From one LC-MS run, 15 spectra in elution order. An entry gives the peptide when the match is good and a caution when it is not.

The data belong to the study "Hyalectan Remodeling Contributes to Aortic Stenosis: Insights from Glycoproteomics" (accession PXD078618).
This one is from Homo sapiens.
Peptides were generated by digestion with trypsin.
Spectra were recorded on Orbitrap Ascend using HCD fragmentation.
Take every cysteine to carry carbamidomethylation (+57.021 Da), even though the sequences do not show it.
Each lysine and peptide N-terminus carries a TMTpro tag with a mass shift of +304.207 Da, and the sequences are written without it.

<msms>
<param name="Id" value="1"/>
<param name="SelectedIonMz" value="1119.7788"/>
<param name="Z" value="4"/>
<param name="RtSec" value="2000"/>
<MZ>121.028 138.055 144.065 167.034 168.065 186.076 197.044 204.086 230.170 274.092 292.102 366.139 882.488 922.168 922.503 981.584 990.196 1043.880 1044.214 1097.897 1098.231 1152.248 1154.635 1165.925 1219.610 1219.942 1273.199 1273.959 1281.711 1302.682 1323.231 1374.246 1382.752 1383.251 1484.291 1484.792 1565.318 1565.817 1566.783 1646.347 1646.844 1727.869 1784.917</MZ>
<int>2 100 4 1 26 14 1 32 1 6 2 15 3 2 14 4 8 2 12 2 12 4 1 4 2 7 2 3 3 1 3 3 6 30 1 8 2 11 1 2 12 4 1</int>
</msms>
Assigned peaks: no assignments
Likeliest peptide: no peptide assigned

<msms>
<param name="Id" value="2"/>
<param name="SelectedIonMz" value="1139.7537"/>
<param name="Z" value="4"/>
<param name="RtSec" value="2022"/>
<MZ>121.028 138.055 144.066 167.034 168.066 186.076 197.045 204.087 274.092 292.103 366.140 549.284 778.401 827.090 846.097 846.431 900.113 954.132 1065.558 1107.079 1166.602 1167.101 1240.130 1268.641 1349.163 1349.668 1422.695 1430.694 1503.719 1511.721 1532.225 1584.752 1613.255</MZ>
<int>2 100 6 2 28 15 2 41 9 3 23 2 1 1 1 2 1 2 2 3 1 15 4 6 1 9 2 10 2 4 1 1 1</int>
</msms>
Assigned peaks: no assignments
Likeliest peptide: not identified

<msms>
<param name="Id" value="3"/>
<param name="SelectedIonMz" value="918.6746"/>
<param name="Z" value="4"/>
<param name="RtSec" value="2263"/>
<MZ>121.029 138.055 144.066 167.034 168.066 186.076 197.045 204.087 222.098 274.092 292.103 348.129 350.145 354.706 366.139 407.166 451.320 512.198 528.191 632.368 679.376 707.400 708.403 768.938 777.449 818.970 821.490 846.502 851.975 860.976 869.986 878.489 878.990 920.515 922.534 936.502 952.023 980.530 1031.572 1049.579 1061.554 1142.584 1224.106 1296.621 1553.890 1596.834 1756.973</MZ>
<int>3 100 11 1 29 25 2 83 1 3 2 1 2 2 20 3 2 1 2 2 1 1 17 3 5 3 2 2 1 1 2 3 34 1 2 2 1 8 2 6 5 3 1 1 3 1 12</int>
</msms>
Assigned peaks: oxonium HexNAc fragment = 138.055, oxonium HexNAc = 204.087, Y1++ = 878.990, oxonium HexNAc-2H2O = 168.066, oxonium HexNAc-H2O = 186.076, oxonium HexHexNAc = 366.139, y3+ = 708.403, Y1+ = 1756.973, oxonium HexNAc fragment = 144.066, Y2++ = 980.530, Y0++ = 777.449, Y3++ = 1061.554, Y4++ = 1142.584, Y0+ = 1553.890, oxonium Hex2HexNAc = 528.191, y1+ = 451.320, y3++ = 354.706, y4+ = 821.490, y5+ = 922.534, b6+ = 846.502, b4+ = 632.368, oxonium HexHexNAcFuc = 512.198, Y1+Fuc++ = 952.023
Likeliest peptide: GGNVTLPCK carrying about 2118 Da of N-glycan of unsettled composition
Conf.: 90%
Alternative assignments: -

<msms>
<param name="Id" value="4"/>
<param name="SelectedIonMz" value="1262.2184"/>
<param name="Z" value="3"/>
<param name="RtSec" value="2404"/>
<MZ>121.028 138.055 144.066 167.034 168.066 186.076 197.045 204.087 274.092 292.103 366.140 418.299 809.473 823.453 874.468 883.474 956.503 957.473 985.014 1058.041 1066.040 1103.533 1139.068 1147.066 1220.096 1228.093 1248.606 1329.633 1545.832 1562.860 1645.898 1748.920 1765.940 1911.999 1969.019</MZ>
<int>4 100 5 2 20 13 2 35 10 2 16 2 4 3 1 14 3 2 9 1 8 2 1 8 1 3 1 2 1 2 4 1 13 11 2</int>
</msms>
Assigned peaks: oxonium HexNAc fragment = 138.055, oxonium HexNAc = 204.087, oxonium HexNAc-2H2O = 168.066, oxonium HexHexNAc = 366.140, Y1++ = 883.474, Y1+ = 1765.940, oxonium HexNAc-H2O = 186.076, Y1+Fuc+ = 1911.999, oxonium NeuAc-H2O = 274.092, Y2++ = 985.014, Y4++ = 1147.066, Y3++ = 1066.040, oxonium HexNAc fragment = 144.066, b4+ = 809.473, Y5++ = 1228.093, Y1+Fuc++ = 956.503, oxonium NeuAc = 292.103, Y0+ = 1562.860, Y2+ = 1969.019, b1+ = 418.299, Y2+Fuc++ = 1058.041
Likeliest peptide: LYLDHNN[Glycan:HexNAc4Hex6Fuc1NeuAc1]LTR
Conf.: 90%
Alternative assignments: -

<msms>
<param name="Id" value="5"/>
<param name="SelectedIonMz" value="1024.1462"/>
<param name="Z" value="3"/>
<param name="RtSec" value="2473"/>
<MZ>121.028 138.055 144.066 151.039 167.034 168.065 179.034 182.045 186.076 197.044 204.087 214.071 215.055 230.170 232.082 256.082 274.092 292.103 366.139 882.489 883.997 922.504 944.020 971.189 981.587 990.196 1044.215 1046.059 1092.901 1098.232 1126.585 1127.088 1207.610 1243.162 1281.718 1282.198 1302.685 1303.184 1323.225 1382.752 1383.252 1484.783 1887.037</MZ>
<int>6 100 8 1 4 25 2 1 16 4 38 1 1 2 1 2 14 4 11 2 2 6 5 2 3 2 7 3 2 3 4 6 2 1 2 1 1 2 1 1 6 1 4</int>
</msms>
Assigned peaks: no assignments
Likeliest peptide: no confident match

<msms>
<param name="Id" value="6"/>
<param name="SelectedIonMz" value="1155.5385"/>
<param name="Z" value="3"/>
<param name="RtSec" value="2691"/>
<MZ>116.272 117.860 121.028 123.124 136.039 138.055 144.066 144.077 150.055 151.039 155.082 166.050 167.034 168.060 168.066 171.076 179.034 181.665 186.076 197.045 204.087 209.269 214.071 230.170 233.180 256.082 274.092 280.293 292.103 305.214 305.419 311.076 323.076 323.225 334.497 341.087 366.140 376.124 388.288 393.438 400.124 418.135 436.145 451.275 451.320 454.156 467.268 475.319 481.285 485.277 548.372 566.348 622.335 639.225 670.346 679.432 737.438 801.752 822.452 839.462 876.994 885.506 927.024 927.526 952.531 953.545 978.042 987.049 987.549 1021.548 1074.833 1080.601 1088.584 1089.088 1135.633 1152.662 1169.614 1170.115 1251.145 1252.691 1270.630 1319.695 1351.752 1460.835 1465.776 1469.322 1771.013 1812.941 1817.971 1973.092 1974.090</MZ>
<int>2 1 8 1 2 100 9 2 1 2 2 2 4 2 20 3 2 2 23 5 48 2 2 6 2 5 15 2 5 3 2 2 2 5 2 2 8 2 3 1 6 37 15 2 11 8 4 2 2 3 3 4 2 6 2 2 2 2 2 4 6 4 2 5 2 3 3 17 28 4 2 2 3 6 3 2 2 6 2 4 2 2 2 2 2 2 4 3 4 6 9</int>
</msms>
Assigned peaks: oxonium HexNAc fragment = 138.055, oxonium HexNAc = 204.087, Y1++ 13C = 987.549, oxonium HexNAc-H2O = 186.076, oxonium HexNAc-2H2O = 168.066, Y1++ = 987.049, oxonium NeuAc-H2O = 274.092, y1+ = 451.320, oxonium HexNAc fragment = 144.066, Y1+ 13C = 1974.090, oxonium HexHexNAc = 366.140, Y2++ 13C = 1089.088, Y1+ = 1973.092, Y3++ 13C = 1170.115, oxonium NeuAc = 292.103, Y0++ = 885.506, y8+ = 1252.691, y4+ = 839.462, y2+ = 566.348, Y2++ = 1088.584, tag ion = 305.214, Y3++ = 1169.614, y6+ = 1080.601, b9+ = 1319.695, y3+ = 679.432, y9+ = 1351.752
Likeliest peptide: NVTAQICIDK plus an N-glycan near 1695 Da; its composition is open
Conf.: 90%
Alternative assignments: -

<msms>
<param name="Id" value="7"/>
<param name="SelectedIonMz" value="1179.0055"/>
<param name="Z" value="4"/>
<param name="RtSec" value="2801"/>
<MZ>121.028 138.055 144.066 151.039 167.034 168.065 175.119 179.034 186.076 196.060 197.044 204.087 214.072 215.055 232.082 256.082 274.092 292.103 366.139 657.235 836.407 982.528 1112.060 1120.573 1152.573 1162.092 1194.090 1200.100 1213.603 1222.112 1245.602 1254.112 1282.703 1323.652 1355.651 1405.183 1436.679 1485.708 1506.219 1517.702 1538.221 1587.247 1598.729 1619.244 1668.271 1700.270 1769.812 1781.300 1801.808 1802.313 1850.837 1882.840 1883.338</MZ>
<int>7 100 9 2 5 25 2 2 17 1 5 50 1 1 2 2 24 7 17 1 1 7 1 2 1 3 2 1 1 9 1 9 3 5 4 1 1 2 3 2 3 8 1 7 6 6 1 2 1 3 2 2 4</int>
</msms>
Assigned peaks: no assignments
Likeliest peptide: no reliable match

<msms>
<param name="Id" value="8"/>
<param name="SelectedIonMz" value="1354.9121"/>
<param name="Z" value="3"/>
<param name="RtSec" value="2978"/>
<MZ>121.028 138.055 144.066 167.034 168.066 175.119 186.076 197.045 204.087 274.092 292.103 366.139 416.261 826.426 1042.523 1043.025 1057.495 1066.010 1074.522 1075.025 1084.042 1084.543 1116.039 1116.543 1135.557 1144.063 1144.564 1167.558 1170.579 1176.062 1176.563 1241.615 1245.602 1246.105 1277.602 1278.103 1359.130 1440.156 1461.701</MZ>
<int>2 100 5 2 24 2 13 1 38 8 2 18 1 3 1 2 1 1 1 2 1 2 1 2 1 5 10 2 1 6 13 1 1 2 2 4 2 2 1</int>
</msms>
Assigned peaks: oxonium HexNAc fragment = 138.055, oxonium HexNAc = 204.087, oxonium HexNAc-2H2O = 168.066, oxonium HexHexNAc = 366.139, Y1++ 13C = 1176.563, oxonium HexNAc-H2O = 186.076, oxonium NeuAc-H2O = 274.092, Y1++ = 1176.062, oxonium HexNAc fragment = 144.066, Y2++ 13C = 1278.103, b5+ = 826.426, oxonium NeuAc = 292.103, Y2++ = 1277.602, y1+ = 175.119, b8+ = 1170.579, b7+ = 1057.495, y9-NH3+ = 1074.522, y3+ = 416.261, b9+ = 1241.615
Likeliest peptide: GTFTDCALAN[Glycan:HexNAc4Hex5NeuAc1]M[Oxidation]TEQIR isolated at M+1
Conf.: 90%
Alternative assignments: -

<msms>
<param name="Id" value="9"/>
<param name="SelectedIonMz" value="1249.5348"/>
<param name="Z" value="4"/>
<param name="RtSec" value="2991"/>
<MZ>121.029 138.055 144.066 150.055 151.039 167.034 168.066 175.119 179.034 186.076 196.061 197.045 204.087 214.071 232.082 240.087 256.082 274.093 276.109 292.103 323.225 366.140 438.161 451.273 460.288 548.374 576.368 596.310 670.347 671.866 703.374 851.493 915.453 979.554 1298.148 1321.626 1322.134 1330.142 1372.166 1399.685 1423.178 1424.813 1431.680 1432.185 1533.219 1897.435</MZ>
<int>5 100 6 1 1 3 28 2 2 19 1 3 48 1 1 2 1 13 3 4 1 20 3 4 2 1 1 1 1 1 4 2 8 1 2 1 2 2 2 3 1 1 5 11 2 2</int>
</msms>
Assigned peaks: oxonium HexNAc fragment = 138.055, oxonium HexNAc = 204.087, oxonium HexNAc-2H2O = 168.066, oxonium HexHexNAc = 366.140, oxonium HexNAc-H2O = 186.076, Y1++ 13C = 1432.185, y8+ = 915.453, oxonium HexNAc fragment = 144.066, Y1++ = 1431.680, y6+ = 703.374, Y0++ = 1330.142, y4+ = 460.288, y1+ = 175.119, b5+ = 851.493, Y2++ = 1533.219, a3+ = 548.374, b3+ = 576.368, b6+ = 979.554
Likeliest peptide: GLTFQQNASSM[Oxidation]CVPDQDTAIR carrying about 2335 Da of N-glycan of unsettled composition, taking the precursor as the M+1 isotope peak
Conf.: 90%
Alternative assignments: -

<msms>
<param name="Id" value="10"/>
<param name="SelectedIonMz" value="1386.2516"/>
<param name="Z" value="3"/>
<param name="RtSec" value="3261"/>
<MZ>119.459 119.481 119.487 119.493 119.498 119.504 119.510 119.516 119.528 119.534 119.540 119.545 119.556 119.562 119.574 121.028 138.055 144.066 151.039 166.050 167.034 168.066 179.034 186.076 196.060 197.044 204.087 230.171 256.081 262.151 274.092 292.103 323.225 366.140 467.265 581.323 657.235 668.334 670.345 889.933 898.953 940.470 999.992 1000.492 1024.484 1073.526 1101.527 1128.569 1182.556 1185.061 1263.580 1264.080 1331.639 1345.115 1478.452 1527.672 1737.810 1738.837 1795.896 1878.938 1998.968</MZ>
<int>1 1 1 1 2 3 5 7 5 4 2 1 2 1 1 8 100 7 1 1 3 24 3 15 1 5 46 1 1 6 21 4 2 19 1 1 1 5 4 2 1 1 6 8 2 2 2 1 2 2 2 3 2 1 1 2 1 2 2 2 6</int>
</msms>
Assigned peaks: oxonium HexNAc fragment = 138.055, oxonium HexNAc = 204.087, oxonium HexNAc-2H2O = 168.066, oxonium NeuAc-H2O = 274.092, oxonium HexHexNAc = 366.140, oxonium HexNAc-H2O = 186.076, Y1++ 13C = 1000.492, oxonium HexNAc fragment = 144.066, Y1+ = 1998.968, y2+ = 262.151, Y1++ = 999.992, y6+ = 668.334, oxonium NeuAc = 292.103, Y4++ 13C = 1264.080, Y3++ = 1182.556, y10+ = 1101.527, Y0+ = 1795.896, Y4++ = 1263.580, b2+ = 581.323, b7+ = 1128.569, oxonium HexHexNAcNeuAc = 657.235
Likeliest peptide: FEN[Glycan:HexNAc7Hex4NeuAc1]QTGFPPPDSR
Conf.: 90%
Alternative assignments: -

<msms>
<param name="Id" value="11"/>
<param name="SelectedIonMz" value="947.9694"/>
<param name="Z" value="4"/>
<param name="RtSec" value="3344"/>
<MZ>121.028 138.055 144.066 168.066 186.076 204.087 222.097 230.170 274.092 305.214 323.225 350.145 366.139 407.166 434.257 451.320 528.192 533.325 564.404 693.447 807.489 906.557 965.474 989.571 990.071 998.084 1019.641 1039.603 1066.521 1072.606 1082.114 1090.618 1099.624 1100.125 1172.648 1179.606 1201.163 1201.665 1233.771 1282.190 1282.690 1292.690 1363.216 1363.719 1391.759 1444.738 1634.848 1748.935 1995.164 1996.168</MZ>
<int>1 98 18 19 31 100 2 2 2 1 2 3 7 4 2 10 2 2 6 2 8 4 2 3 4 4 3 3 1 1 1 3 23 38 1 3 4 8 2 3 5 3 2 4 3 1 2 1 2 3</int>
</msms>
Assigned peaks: oxonium HexNAc = 204.087, oxonium HexNAc fragment = 138.055, Y1++ 13C = 1100.125, oxonium HexNAc-H2O = 186.076, Y1++ = 1099.624, oxonium HexNAc-2H2O = 168.066, oxonium HexNAc fragment = 144.066, y1+ = 451.320, y4+ = 807.489, Y2++ 13C = 1201.665, oxonium HexHexNAc = 366.139, y2+ = 564.404, Y3++ 13C = 1282.690, Y2++ = 1201.163, Y4++ 13C = 1363.719, Y0++ = 998.084, y5+ = 906.557, y6+ = 1019.641, Y3++ = 1282.190, Y0+ 13C = 1996.168, y3+ = 693.447, b1+ = 434.257, y8+ = 1233.771, Y0+ = 1995.164, b2+ = 533.325, oxonium Hex2HexNAc = 528.192, Y4++ = 1363.216, Y1+Fuc++ = 1172.648, tag ion = 305.214
Likeliest peptide: EVNDTLLVNELK carrying about 1794 Da of N-glycan of unsettled composition
Conf.: 90%
Alternative assignments: -

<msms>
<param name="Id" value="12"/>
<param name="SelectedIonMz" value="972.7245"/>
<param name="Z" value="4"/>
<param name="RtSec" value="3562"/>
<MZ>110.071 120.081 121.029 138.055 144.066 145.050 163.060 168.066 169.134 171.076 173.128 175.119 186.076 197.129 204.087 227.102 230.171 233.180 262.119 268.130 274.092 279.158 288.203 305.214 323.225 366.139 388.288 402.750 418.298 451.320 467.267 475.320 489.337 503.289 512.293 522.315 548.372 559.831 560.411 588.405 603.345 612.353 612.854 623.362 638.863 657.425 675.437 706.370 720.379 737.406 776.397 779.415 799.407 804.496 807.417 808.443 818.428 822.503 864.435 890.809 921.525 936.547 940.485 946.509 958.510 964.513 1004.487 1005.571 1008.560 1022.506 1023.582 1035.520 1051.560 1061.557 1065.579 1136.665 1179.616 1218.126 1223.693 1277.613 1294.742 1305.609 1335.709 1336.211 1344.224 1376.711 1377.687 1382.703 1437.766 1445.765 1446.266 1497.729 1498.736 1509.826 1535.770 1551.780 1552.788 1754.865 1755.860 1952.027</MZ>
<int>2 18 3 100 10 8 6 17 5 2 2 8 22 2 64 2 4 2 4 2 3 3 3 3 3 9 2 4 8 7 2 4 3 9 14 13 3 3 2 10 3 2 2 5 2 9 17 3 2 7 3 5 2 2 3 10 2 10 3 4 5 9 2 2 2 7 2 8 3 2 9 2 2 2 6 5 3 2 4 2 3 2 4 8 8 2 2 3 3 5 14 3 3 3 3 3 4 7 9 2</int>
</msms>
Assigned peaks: oxonium HexNAc fragment = 138.055, oxonium HexNAc = 204.087, oxonium HexNAc-H2O = 186.076, immonium F = 120.081, b4+ = 675.437, oxonium HexNAc-2H2O = 168.066, Y1++ 13C = 1446.266, y4+ = 522.315, y7+ = 808.443, b5+ = 822.503, b3+ = 588.405, oxonium HexNAc fragment = 144.066, b6+ = 936.547, b7+ = 1023.582, b4-H2O+ = 657.425, oxonium HexHexNAc = 366.139, b7-H2O+ = 1005.571, b1+ = 418.298, Y0++ = 1344.224, y1+ = 175.119, y6+ = 737.406, y10+ = 1065.579, y8+ = 921.525, y5+ = 623.362, Y1++ = 1445.765, b8+ = 1136.665, y15+ 13C = 1552.788, b2+ = 475.320, b9+ = 1223.693, internal FN = 262.119, tag ion = 305.214, y15+ = 1551.780, y9+ = 1008.560, y2+ = 288.203, y11+ = 1179.616, y15++ = 776.397, b10+ = 1294.742, y12-NH3+ = 1277.613, y6-NH3+ = 720.379, immonium H = 110.071, a3+ = 560.411, b5-H2O+ = 804.496
Likeliest peptide: LGLSFNSISAVDNGSLANTPHLR carrying about 1200 Da of N-glycan of unsettled composition
Conf.: 90%
Alternative assignments: -

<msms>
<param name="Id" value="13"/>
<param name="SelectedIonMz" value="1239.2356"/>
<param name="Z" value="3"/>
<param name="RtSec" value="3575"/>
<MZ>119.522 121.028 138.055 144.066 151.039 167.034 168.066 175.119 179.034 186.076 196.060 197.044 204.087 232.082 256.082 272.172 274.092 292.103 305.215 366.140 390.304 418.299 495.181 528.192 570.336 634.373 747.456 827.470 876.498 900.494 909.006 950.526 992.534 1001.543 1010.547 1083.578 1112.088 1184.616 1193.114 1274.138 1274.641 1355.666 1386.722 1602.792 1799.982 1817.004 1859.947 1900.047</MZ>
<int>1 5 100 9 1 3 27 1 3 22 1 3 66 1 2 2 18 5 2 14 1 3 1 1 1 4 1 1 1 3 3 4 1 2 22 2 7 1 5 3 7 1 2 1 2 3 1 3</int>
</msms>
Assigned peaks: oxonium HexNAc fragment = 138.055, oxonium HexNAc = 204.087, oxonium HexNAc-2H2O = 168.066, Y1++ = 1010.547, oxonium HexNAc-H2O = 186.076, oxonium NeuAc-H2O = 274.092, oxonium HexHexNAc = 366.140, oxonium HexNAc fragment = 144.066, Y4++ 13C = 1274.641, Y2++ = 1112.088, Y3++ = 1193.114, oxonium NeuAc = 292.103, b3+ = 634.373, Y0++ = 909.006, b1+ = 418.299, Y0+ = 1817.004, Y4++ = 1274.138, y2+ = 272.172, Y1+Fuc++ = 1083.578, tag ion = 305.215, y8+ = 827.470, oxonium Hex2HexNAc = 528.192, a1+ = 390.304, y5+ = 570.336, b5+ = 876.498, b4+ = 747.456, y1+ = 175.119
Likeliest peptide: ITDIEN[Glycan:HexNAc4Hex4Fuc1NeuAc1]GSLANIPR isolated at M+1
Conf.: 90%
Alternative assignments: -

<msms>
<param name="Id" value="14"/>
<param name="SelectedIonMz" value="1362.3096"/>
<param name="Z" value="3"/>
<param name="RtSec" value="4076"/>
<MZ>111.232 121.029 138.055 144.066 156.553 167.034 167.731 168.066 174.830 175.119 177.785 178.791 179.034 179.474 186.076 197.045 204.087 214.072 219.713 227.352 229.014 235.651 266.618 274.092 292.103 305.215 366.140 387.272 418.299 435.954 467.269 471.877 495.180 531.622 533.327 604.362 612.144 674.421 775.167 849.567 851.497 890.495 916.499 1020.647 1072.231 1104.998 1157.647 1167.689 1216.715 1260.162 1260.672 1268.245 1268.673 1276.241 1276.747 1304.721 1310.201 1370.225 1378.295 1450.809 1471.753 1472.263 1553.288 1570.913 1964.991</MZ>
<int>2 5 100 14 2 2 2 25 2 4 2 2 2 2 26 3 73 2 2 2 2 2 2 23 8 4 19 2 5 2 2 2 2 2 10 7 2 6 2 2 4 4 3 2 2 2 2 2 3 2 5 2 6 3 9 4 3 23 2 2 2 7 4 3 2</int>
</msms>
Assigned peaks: oxonium HexNAc fragment = 138.055, oxonium HexNAc = 204.087, oxonium HexNAc-H2O = 186.076, oxonium HexNAc-2H2O = 168.066, Y1++ = 1370.225, oxonium NeuAc-H2O = 274.092, oxonium HexHexNAc = 366.140, oxonium HexNAc fragment = 144.066, b2+ = 533.327, oxonium NeuAc = 292.103, b3+ = 604.362, Y2++ 13C = 1472.263, Y0++ = 1268.673, y6+ = 674.421, b1+ = 418.299, y8+ = 890.495, y1+ = 175.119, tag ion = 305.215, b9+ = 1304.721, b6+ = 916.499, b8+ = 1157.647, Y2++ = 1471.753, y3+ = 387.272
Likeliest peptide: LDAPTNLQFVN[Glycan:HexNAc3Hex4NeuAc1]ETDSTVLVR
Conf.: 90%
Alternative assignments: -

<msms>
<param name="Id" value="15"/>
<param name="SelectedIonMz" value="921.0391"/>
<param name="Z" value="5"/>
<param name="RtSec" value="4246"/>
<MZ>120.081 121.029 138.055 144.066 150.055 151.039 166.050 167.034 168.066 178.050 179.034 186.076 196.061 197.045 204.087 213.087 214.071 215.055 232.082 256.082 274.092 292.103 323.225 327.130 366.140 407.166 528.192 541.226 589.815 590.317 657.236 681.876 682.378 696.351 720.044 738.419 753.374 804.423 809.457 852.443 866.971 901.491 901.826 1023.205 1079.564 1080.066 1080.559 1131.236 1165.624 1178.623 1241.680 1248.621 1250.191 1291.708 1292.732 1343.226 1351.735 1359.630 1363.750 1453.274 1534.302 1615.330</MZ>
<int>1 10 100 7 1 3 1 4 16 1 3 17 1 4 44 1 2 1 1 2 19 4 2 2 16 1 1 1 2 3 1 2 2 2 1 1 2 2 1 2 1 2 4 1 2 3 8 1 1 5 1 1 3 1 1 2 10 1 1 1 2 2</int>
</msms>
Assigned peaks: no assignments
Likeliest peptide: no confident match